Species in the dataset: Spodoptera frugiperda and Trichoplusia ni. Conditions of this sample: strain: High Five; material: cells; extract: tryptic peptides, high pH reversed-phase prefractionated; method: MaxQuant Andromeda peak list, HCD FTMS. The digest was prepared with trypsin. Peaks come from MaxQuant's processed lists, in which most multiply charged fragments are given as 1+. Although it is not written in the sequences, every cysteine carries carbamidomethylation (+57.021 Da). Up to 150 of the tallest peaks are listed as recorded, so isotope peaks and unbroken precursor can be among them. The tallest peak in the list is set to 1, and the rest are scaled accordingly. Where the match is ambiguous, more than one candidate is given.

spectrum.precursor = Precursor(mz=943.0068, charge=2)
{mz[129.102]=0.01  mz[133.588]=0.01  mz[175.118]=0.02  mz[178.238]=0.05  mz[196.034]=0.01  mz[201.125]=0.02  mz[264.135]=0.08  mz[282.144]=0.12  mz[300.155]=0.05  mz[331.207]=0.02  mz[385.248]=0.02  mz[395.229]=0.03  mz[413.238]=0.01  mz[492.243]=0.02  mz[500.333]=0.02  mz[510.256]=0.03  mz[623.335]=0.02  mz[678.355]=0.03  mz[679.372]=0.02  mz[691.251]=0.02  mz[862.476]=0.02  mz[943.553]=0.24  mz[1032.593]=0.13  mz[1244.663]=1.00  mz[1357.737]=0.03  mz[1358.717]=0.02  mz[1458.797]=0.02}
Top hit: DLPTTLPDGLAIGAVFER
Probability correct: 90%
Also possible: -
Elemental formula: C85H137N21O27
Theoretical neutral mass: 1883.9993 Da
Mass error: -0.1 ppm
Share of listed intensity explained: 73%
Bond coverage: 7 of 17
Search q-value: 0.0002
Observed mass: 1883.999 Da
Assigned peaks:
ion	m/z
y1	175.118
y6	678.355
y8	862.476
y10	1032.593
y12	1244.663
y13	1357.737
y13^2+	679.372
y14	1458.797
b5-H2O	510.256
b6-H2O	623.335
a2	201.125
int(PTT-H2O)	282.144
int(PTT)	300.155
int(LPTT)	413.238